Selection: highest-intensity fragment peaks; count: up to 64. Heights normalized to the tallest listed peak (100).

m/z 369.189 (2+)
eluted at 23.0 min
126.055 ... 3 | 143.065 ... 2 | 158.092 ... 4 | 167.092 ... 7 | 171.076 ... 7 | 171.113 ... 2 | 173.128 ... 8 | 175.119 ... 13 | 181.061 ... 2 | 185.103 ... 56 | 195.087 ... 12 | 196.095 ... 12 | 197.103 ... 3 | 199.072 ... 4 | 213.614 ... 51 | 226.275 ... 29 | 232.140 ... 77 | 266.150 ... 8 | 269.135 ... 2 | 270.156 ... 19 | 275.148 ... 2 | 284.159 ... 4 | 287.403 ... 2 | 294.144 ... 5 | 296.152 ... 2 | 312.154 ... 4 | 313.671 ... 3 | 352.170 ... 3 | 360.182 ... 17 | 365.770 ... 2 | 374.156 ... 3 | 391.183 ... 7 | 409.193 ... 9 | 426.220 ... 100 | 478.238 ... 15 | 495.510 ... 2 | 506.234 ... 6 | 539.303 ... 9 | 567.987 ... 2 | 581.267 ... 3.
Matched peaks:
158.092	y1-NH3
167.092	internal-GH-CO
171.076	a2
171.113	internal-LG
175.119	y1
181.061	b2-H2O
195.087	internal-GH
199.072	b2
213.614	y4++
232.140	y2
270.156	y5++
284.159	a3
294.144	b3-H2O
312.154	b3
313.671	y6++
352.170	y3-NH3
360.182	precursor-H2O++
409.193	y4-NH3
426.220	y4
478.238	a5
506.234	b5
539.303	y5
Sequence: Q(-nh3)SLGHGR
Confidence: fairly high
Alternative assignments: none close
PTMs: ammonia loss on Q1
Molecular formula: C30H48N12O10
Calculated monoisotopic mass: 736.3616 Da
Protein match: Hornerin (HRNR, Q86YZ3)
Species: Homo sapiens
Residues the ladder does not order: G4-H5

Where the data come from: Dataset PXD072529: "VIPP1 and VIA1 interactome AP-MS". The study covers Synechocystis sp. PCC 6803 and Chlamydomonas reinhardtii. Experimental condition: extract: co-immunoprecipitation eluate, in-gel trypsin digest. Peptides were produced with trypsin as the protease. Fragmentation mode: HCD.